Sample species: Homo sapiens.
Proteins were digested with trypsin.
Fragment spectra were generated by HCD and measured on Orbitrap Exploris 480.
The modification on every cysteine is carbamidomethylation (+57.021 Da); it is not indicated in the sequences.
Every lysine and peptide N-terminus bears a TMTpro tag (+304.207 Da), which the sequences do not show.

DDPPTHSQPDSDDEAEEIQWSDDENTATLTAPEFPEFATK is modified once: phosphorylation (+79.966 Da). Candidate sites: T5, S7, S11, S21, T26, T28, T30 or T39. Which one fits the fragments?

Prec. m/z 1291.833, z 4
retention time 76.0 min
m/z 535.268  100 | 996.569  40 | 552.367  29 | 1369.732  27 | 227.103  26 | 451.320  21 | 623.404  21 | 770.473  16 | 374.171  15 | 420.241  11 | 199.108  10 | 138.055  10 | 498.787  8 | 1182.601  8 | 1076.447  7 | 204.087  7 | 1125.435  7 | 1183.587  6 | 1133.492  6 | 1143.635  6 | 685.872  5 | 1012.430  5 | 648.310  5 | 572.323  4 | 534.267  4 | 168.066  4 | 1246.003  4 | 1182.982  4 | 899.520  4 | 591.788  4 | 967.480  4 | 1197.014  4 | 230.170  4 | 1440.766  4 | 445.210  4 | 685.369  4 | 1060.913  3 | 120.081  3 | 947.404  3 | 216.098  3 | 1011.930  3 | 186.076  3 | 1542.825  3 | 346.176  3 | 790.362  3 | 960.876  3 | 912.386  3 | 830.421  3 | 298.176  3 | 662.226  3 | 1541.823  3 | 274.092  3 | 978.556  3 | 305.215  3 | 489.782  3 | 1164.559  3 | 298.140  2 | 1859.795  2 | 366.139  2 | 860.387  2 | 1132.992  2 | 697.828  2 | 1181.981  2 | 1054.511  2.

The modification is placed on S11, which gives DDPPTHSQPDS(ph)DDEAEEIQWSDDENTATLTAPEFPEFATK. There is a fit between b8²⁺ at 591.788, b10²⁺ at 697.828 and b7 at 1054.511 and S11, and none between b8²⁺ at 591.788, b10²⁺ at 697.828 and b7 at 1054.511 and S7. There is a fit between b8²⁺ at 591.788, b5 at 830.421 and b6 at 967.480 and S11, and none between b8²⁺ at 591.788, b5 at 830.421 and b6 at 967.480 and T5. Evidence: b16²⁺ at 1060.913, b17²⁺ at 1125.435 and b19²⁺ at 1246.003. Fits S11. Does not fit S21.

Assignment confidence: secure
Explained peaks:
451.320 → y1 +K
552.367 → y2 +T
623.404 → y3 +A
770.473 → y4 +F
899.520 → y5 +E
996.569 → y6 +P
498.787 → y6²⁺
1143.635 → y7 +F
572.323 → y7²⁺
1369.732 → y9 +PE
685.369 → y9²⁺
1440.766 → y10 +A
1541.823 → y11 +T
420.241 → b1 +D
535.268 → b2 +D
830.421 → b5 +PPT
967.480 → b6 +H
1054.511 → b7 +S
591.788 → b8²⁺ +Q
697.828 → b10²⁺ +PD
960.876 → b14²⁺
1060.913 → b16²⁺ +AE
1125.435 → b17²⁺ +E
1181.981 → b18²⁺ +I
1246.003 → b19²⁺ +Q
978.556 → y6-H2O
489.782 → y6-H2O²⁺
1164.559 → b8-H2O
947.404 → b15-H3PO4²⁺
1011.930 → b16-H3PO4²⁺
1076.447 → b17-H3PO4²⁺
1132.992 → b18-H3PO4²⁺
1197.014 → b19-H3PO4²⁺
199.108 → PT internal
216.098 → SQ internal
227.103 → PE internal
298.140 → APE internal
374.171 → PEF internal
445.210 → APEF internal
648.310 → PPTHSQ internal
120.081 → immonium F
305.215 → whole tag
685.872 → y9²⁺ isotope
1012.430 → b16-H3PO4²⁺ isotope
1133.492 → b18-H3PO4²⁺ isotope
1542.825 → y11 isotope